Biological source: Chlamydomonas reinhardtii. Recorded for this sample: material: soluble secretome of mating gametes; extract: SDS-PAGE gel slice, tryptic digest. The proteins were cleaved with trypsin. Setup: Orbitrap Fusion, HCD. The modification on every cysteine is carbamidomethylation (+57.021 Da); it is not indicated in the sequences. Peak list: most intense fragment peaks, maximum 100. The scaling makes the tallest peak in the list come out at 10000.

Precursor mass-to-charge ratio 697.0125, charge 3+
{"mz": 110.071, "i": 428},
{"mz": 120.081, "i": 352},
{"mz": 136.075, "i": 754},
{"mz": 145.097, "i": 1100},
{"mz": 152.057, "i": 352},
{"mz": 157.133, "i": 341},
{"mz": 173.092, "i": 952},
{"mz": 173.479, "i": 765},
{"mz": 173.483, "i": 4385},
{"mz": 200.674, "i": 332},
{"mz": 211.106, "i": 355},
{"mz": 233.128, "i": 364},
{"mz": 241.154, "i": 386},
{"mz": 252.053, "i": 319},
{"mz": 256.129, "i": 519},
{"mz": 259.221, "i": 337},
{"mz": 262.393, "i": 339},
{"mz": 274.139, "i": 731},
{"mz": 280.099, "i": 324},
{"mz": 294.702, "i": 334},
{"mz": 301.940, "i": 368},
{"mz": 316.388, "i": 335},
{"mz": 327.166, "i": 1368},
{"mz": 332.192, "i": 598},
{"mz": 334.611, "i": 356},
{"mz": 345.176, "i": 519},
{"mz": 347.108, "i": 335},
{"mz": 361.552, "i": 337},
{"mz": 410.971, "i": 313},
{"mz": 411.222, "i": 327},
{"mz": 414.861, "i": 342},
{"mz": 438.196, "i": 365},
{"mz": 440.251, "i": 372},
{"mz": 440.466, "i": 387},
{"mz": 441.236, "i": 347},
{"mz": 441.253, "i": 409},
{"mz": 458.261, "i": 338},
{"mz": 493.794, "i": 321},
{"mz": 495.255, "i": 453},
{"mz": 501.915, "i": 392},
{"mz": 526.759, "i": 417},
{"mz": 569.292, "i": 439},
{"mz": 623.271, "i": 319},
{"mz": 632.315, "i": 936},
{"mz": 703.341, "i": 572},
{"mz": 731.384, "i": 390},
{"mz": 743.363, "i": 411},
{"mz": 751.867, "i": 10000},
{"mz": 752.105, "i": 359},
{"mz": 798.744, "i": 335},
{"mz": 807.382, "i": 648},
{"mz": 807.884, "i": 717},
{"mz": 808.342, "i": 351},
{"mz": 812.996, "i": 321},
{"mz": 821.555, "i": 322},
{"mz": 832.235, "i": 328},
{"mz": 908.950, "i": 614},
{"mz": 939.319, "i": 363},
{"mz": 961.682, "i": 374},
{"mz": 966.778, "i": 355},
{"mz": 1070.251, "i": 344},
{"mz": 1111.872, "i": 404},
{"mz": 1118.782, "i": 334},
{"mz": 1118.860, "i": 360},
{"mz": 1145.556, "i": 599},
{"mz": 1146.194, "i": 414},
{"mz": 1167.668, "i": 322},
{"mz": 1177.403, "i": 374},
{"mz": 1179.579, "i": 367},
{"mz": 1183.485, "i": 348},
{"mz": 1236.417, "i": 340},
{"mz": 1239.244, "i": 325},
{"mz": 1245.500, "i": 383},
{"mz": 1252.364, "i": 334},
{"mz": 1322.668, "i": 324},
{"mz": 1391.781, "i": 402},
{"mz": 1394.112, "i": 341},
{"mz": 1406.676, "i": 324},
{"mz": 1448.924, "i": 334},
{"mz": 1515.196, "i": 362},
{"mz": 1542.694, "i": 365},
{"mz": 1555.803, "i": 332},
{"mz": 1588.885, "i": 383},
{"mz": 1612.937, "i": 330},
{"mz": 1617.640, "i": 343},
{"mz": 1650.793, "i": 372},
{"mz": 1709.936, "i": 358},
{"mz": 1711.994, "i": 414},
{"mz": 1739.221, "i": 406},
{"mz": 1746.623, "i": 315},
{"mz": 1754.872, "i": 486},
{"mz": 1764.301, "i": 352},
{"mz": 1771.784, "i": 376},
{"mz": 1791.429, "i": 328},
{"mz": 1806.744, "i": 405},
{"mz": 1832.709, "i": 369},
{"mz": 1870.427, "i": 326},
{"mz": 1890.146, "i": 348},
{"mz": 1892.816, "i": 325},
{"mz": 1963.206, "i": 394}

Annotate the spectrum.
y13^2 (751.867), b4-H2O (327.166), a2 (145.097), b2 (173.092), y5 (632.315), Y immonium (136.075), b3 (274.139), y14-H2O^2+i (807.884), y14-H2O^2 (807.382), y10 (1145.556), y3 (332.192), y12^2 (703.341), b4 (345.176), b3-H2O (256.129), y4 (495.255), b6-H2O (569.292), H immonium (110.071), y6 (731.384), b5-H2O (440.251), b5 (458.261), internal ALEP (411.222)

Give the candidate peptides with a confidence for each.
{"TATALEPPYDDAIVHYGQK": "99%"}

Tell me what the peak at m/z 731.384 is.
Peak m/z 731.384 -> y6: the last 6 residues (VHYGQK), charge 1+.

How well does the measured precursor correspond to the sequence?
The deviation from the calculated m/z of 697.0127 is -0.3 ppm.

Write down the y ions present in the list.
y3, y4, y5, y6, y10, y12 and y13.